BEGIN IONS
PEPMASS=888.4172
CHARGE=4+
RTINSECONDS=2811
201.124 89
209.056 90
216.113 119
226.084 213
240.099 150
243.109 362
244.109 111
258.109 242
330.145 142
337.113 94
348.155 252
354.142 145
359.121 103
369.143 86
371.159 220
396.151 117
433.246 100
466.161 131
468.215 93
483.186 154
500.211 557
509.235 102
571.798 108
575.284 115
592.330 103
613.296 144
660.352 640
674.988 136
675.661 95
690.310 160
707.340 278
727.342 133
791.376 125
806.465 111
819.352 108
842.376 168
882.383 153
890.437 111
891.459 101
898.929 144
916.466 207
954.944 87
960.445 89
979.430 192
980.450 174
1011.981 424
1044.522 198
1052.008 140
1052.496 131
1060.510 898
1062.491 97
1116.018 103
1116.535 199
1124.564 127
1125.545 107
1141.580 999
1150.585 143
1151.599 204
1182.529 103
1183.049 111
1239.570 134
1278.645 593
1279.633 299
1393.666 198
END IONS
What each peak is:
1141.580: y(10)
1060.510: y(19)^2
660.352: y(6)
1278.645: y(11)
500.211: b(4)
1011.981: y(18)^2
243.109: b(2)
707.340: y(19)^3
348.155: int PSY
258.109: int QE
371.159: int PEGS
226.084: b(2)-17
916.466: y(8)
1044.522: y(9)
1393.666: y(12)
690.310: int PSYLND
483.186: b(4)-17
240.099: int QE-18
354.142: b(3)-17
898.929: y(16)^2
613.296: b(5)
330.145: int PSY-18
674.988: y(18)^3
1239.570: y(22)^2
1124.564: y(10)-17
575.284: int PSYLN
359.121: int NDE
1116.018: y(20)-18^2
1182.529: y(21)^2
960.445: b(8)
201.124: int LS
954.944: y(17)-17^2
Ranking: {"NQQEIPSYLNDEPPEGSMKDHPQQQPGMLSR": 0.99}
Theoretical neutral mass: 3549.6253 Da; Precursor error: +4.1 ppm; Cleavages seen: 15 of 30; Organism: Homo sapiens; Residues the ladder does not order: N1-Q2, Q3-E4, P6-Y8, D11-E12, P14-E15, G16-K19, P26-R31

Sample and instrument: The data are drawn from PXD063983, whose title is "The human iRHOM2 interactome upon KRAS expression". The specimen is from Homo sapiens. Protein cleavage by trypsin. MS2 spectra: HCD, acquired on Q Exactive.